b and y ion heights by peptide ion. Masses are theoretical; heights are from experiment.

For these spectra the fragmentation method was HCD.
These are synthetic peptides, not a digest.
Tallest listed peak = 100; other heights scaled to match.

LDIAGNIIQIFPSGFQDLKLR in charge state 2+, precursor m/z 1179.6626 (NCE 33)
- 1160.642 100 "y10"
- 1307.711 84 "y11"
- 1548.853 41 "y13"
- 697.388 36 "b7"
- 584.304 34 "b6"
- 1420.795 34 "y12"
- 529.382 28 "y4"
- 1661.937 26 "y14"
- 342.202 13 "b3"
- 288.203 8 "y2"
- 229.118 8 "b2"
- 175.119 7 "y1"
- 810.472 7 "b8"
- 938.531 7 "b9"
- 416.298 6 "y3"
- 1051.615 6 "b10"

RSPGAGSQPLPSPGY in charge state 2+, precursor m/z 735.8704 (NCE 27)
- 336.155 100 "y3"
- 951.501 96 "b10"
- 520.240 55 "y5"
- 1135.585 45 "b12"
- 741.364 27 "b8"
- 730.377 13 "y7"
- 423.187 5 "y4"
- 419.712 5 "b9(2+)"
- 244.140 5 "b2"
- 476.254 4 "b10(2+)"
- 524.780 4 "b11(2+)"
- 1227.600 3 "y13"
- 613.305 2 "b7"
- 568.296 2 "b12(2+)"
- 469.252 2 "b5"
- 645.333 2 "b14(2+)"
- 371.186 1 "b8(2+)"
- 838.417 1 "b9"
- 633.324 1 "y6"
- 239.103 1 "y2"
- 1048.553 1 "b11"
- 616.823 1 "b13(2+)"
- 526.273 1 "b6"
- 858.436 1 "y8"
- 182.081 1 "y1"
- 398.215 1 "b4"
- 1002.489 1 "y10"
- 1289.660 1 "b14"

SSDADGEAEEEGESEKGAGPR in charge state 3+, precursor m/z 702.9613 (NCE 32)
- 816.361 100 "y16(2+)"
- 723.329 85 "y14(2+)"
- 873.874 78 "y17(2+)"
- 290.098 53 "b3"
- 987.485 49 "y10"
- 966.906 43 "y19(2+)"
- 687.810 43 "y13(2+)"
- 909.393 39 "y18(2+)"
- 175.071 37 "b2"
- 457.252 37 "y5"
- 623.289 29 "y12(2+)"
- 801.421 29 "y8"
- 1116.528 25 "y11"
- 787.850 20 "y15(2+)"
- 494.246 19 "y10(2+)"
- 1245.571 19 "y12"
- 558.768 17 "y11(2+)"
- 329.193 16 "y3"
- 585.347 13 "y6"
- 476.162 13 "b5"
- 361.135 12 "b4"
- 1374.613 11 "y13"
- 930.464 8 "y9"
- 714.389 7 "y7"
- 1445.650 7 "y14"
- 400.230 6 "y4"
- 1010.422 5 "y20(2+)"

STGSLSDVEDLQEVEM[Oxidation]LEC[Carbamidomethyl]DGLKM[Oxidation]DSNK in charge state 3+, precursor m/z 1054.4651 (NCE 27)
- 1358.585 100 "y23(2+)"
- 1208.022 78 "y20(2+)"
- 333.140 49 "b4"
- 1315.069 47 "y22(2+)"
- 1257.556 40 "y21(2+)"
- 1143.500 35 "y19(2+)"
- 189.087 33 "b2"
- 908.451 29 "y8"
- 446.225 28 "b5"
- 348.188 25 "y3"
- 1029.445 24 "y17(2+)"
- 1085.987 24 "y18(2+)"
- 965.416 21 "y16(2+)"
- 1415.127 20 "y24(2+)"
- 1350.090 20 "b24(2+)"
- 648.284 20 "b7"
- 610.250 16 "y5"
- 1487.154 14 "y26(2+)"
- 738.345 14 "y6"
- 747.352 14 "b8"
- 1312.551 12 "y11"
- 246.108 12 "b3"
- 851.360 11 "y14(2+)"
- 1183.508 11 "y10"
- 900.894 11 "y15(2+)"
- 1023.478 10 "y9"
- 592.258 10 "y10(2+)"
- 533.257 8 "b6"
- 463.215 8 "y4"
- 1701.713 7 "y14"
- 786.839 7 "y13(2+)"
- 1458.643 7 "y25(2+)"
- 1425.635 6 "y12"
- 876.395 6 "b9"
- 454.729 6 "y8(2+)"
- 991.421 6 "b10"
- 713.321 6 "y12(2+)"
- 261.156 5 "y2"
- 147.113 5 "y1"
- 656.779 5 "y11(2+)"
- 1572.670 5 "y13"
- 1232.564 4 "b12"
- 1104.505 3 "b11"
- 1361.607 3 "b13"